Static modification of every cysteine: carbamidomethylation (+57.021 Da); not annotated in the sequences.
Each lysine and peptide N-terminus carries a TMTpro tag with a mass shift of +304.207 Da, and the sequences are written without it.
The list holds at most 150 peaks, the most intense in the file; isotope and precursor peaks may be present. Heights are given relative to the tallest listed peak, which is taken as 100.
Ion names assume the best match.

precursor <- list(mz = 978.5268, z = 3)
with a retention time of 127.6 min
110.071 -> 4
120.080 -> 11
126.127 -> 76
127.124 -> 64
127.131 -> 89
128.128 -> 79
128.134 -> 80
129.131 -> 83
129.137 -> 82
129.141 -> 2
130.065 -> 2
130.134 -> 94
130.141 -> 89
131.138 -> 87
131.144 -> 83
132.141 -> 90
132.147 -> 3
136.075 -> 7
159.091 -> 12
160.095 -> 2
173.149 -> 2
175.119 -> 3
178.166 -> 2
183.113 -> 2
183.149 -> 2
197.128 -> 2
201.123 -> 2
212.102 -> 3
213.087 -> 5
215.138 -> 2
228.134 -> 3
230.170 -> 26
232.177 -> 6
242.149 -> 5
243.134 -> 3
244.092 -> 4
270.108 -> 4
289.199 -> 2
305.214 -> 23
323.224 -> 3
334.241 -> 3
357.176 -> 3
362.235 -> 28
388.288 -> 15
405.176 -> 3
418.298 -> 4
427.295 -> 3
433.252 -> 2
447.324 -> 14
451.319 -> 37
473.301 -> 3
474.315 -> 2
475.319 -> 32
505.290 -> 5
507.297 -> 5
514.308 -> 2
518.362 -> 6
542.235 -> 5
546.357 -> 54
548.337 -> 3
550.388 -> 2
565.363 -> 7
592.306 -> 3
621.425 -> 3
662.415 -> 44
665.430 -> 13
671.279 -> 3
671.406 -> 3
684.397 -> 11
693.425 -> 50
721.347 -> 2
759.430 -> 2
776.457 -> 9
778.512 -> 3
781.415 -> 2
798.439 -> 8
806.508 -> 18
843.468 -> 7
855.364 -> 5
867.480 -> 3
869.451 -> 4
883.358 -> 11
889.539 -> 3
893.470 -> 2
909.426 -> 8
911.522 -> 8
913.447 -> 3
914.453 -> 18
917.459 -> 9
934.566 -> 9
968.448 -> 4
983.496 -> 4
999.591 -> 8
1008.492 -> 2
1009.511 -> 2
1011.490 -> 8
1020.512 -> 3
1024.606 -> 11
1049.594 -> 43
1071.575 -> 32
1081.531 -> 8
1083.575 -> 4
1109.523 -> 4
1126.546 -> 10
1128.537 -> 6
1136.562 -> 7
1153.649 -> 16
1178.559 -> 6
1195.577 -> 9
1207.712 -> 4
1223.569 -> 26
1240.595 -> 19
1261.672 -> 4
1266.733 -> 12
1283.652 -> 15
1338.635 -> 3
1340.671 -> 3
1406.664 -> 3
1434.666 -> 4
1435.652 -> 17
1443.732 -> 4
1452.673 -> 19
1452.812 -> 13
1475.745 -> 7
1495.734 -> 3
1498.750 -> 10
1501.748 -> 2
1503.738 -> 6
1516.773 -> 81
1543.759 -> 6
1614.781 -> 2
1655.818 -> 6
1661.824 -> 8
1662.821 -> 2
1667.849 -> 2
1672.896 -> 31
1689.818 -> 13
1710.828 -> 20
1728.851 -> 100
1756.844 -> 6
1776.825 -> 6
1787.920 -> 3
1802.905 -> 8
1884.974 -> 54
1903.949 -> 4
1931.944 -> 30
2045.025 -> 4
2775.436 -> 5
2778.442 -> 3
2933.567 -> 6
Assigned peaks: 451.319 y1 +K, 565.363 y2 +N, 662.415 y3 +P, 776.457 y4 +N, 889.539 y5 +L, 1153.649 y7 +E[Cation:Na]I, 1266.733 y8 +I, 1452.812 y9 +W, 1672.896 y11 +GY, 1787.920 y12 +D, 1884.974 y13 +P, 362.235 b1 +G, 475.319 b2 +L, 546.357 b3 +A, 693.425 b4 +F, 806.508 b5 +I, 934.566 b6 +Q, 1049.594 b7 +D, 1261.672 b9 +PD, 1667.849 b12 +GYW, 1931.944 b14 +IE[Cation:Na], 2045.025 b15 +I, 548.337 y2-NH3, 759.430 y4-NH3, 334.241 a1, 447.324 a2, 518.362 a3, 665.430 a4, 778.512 a5, 1903.949 a14, 2933.567 precursor, 212.102 int. NP, 213.087 int. DP, 228.134 int. LN, 242.149 int. IQ, 244.092 int. QD, 270.108 int. PDG, 357.176 int. IQD, 120.080 immonium F, 136.075 immonium Y, 159.091 immonium W, 305.214 tag ion, 126.127 tag reporter, 127.124 tag reporter, 127.131 tag reporter, 128.128 tag reporter, 128.134 tag reporter, 129.131 tag reporter, 129.137 tag reporter, 129.141 tag reporter, 130.134 tag reporter, 130.141 tag reporter, 131.138 tag reporter, 131.144 tag reporter, 132.141 tag reporter, 132.147 tag reporter, 160.095 immonium W M+1
Candidates:
1) GLAFIQDPDGYWIEILNPNK and a sodium ion in place of a proton (+21.982 Da), position not fixed by the fragments 0.90
Species: Mus musculus

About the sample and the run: The sample was sourced from Mus musculus. Digest: trypsin. The data come from Orbitrap Fusion Lumos.